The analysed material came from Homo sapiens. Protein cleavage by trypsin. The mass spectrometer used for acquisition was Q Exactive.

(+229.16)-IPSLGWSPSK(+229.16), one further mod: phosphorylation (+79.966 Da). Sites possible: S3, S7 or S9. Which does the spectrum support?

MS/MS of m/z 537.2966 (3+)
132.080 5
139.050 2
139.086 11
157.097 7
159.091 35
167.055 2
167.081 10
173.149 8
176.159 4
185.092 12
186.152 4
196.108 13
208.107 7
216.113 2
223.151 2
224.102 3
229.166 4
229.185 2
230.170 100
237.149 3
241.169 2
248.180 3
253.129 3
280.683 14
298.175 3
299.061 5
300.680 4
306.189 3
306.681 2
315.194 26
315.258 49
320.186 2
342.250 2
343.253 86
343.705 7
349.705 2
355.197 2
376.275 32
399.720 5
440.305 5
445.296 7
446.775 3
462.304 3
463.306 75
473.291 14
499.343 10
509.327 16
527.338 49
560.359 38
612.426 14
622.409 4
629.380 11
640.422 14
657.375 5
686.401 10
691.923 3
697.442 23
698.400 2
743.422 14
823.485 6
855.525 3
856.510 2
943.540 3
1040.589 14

S7 is the modified position, so the peptide reads (+229.16)-IPSLGWS(+79.97)PSK(+229.16). The evidence from y3(2+) at 280.683, y2 at 463.306 and y3 at 560.359 fits S7 and not S9. b3 at 527.338, b4 at 640.422 and b5 at 697.442 will fit S7 but will not fit S3.

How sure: secure
Fragment assignments: 157.10 (int. PS-CO), 159.09 (immonium W), 167.08 (int. PS-H2O), 185.09 (int. PS), 223.15 (y2-H2O(2+)), 230.17 (whole tag), 280.68 (y3(2+)), 298.18 (int. PSL), 315.19 (y4-H3PO4(2+)), 315.26 (a1), 343.25 (b1), 355.20 (int. PSLG), 376.28 (y1), 440.31 (b2), 445.30 (y2-H2O), 463.31 (y2), 499.34 (a3), 509.33 (b3-H2O), 527.34 (b3), 560.36 (y3), 612.43 (a4), 622.41 (b4-H2O), 629.38 (y4-H3PO4), 640.42 (b4), 697.44 (b5)